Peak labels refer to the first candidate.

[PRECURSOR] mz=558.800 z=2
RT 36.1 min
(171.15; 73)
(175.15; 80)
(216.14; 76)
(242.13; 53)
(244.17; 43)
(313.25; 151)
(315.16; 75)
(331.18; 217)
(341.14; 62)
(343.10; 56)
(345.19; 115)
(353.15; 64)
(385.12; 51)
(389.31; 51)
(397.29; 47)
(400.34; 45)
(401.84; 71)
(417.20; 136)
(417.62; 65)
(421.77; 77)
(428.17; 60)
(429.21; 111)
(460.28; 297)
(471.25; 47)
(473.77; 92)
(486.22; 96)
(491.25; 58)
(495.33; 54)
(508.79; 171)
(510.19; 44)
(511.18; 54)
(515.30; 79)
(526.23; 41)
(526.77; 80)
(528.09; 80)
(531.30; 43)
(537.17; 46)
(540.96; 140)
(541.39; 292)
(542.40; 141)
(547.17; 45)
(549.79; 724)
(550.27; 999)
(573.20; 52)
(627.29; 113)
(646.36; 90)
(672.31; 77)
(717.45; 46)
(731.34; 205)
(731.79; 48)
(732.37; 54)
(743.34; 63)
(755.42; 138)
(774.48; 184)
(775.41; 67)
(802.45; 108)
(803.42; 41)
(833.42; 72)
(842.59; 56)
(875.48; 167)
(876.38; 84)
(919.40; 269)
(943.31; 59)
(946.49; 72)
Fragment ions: 171.15 is b2; 175.15 is y1; 242.13 is b3; 389.31 is y3; 400.34 is b5; 429.21 is y9-H2O(2+); 460.28 is y4; 471.25 is b6; 473.77 is y10(2+); 531.30 is y5; 550.27 is parent-H2O(2+); 646.36 is y6; 717.45 is y7; 774.48 is y8; 775.41 is y8 M+1; 875.48 is y9; 876.38 is y9 M+1; 946.49 is y10
Sequences that fit:
1. VAATGADAATLR	99%
Formula: C46H81N15O17; Share of listed intensity explained: 35%; Backbone bonds with an ion: 9 of 11; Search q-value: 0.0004; Measured neutral mass: 1115.585 Da

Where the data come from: Sample: Prymnesium parvum. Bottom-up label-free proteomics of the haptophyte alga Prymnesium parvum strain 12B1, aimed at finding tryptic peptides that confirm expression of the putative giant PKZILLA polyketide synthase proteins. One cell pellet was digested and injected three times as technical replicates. Sample details: strain: 12B1; material: lyophilized cell pellet; extract: tryptic peptides (urea/SDS lysate). The proteins were cleaved with trypsin. Recorded with CID fragmentation (instrument: Orbitrap Fusion). Fragment m/z values are accurate only to about 0.5.